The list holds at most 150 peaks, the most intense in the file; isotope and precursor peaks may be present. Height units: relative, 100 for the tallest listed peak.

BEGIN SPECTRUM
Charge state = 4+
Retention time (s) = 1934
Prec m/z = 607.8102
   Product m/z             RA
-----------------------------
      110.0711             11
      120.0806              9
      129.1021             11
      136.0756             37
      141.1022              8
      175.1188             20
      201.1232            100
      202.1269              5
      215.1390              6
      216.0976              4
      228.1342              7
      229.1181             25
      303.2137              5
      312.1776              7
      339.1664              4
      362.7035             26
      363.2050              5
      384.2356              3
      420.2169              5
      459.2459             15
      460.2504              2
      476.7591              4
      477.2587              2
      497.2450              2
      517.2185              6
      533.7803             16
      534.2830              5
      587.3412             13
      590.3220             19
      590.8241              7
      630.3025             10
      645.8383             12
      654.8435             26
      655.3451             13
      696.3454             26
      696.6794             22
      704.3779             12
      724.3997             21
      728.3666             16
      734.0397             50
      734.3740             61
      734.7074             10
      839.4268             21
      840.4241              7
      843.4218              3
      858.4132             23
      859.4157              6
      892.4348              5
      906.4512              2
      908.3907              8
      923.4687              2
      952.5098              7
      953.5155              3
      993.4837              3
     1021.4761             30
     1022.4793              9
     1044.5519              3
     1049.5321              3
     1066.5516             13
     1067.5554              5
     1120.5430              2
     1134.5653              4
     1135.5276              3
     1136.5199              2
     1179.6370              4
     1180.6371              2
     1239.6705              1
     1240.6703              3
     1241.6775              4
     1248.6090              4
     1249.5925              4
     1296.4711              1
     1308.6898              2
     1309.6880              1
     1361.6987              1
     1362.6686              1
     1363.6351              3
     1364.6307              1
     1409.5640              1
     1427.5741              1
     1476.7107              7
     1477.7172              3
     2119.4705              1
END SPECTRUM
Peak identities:
110.0711 immonium H
120.0806 immonium F
136.0756 immonium Y
175.1188 y1
201.1232 a2
202.1269 a2 iso1
228.1342 IN internal
229.1181 b2
312.1776 y2
362.7035 y5(2+)
363.2050 y5(2+) iso1
384.2356 INR internal
420.2169 y6(2+)
459.2459 y3
460.2504 y3 iso1
476.7591 y7(2+)
477.2587 y7(2+) iso1
517.2185 NRMD internal
533.7803 y8(2+)
534.2830 y8(2+) iso1
587.3412 y4
590.3220 y9(2+)
590.8241 y9(2+) iso1
645.8383 y10-H2O(2+)
654.8435 y10(2+)
655.3451 y10(2+) iso1
696.3454 y16(3+)
696.6794 y16(3+) iso1
704.3779 y11(2+)
724.3997 y5
734.0397 y17(3+)
734.3740 y17(3+) iso1
734.7074 y17(3+) iso2
839.4268 y6
840.4241 y6 iso1
843.4218 y13(2+)
858.4132 b7
859.4157 b7 iso1
952.5098 y7
953.5155 y7 iso1
993.4837 a8
1021.4761 b8
1022.4793 b8 iso1
1049.5321 y8-NH3
1066.5516 y8
1067.5554 y8 iso1
1120.5430 b9
1179.6370 y9
1180.6371 y9 iso1
1249.5925 b10
1308.6898 y10
1309.6880 y10 iso1
1362.6686 b11
1476.7107 b12
1477.7172 b12 iso1
Candidates, best first:
* DLINRMDYVEINIDHKFHR - confident
PTMs: none | Formula: C107H166N32O31S | Monoisotopic mass: 2427.2117 Da | Precursor mass error: -0.0 ppm | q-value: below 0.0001 | Source protein: Vigilin (HDLBP, Q00341) | Organism: Homo sapiens

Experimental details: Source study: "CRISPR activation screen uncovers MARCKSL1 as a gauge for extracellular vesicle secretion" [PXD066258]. In terms of species, the sample is from Homo sapiens. Peptides were generated by digestion with trypsin. Fragmentation was done with HCD.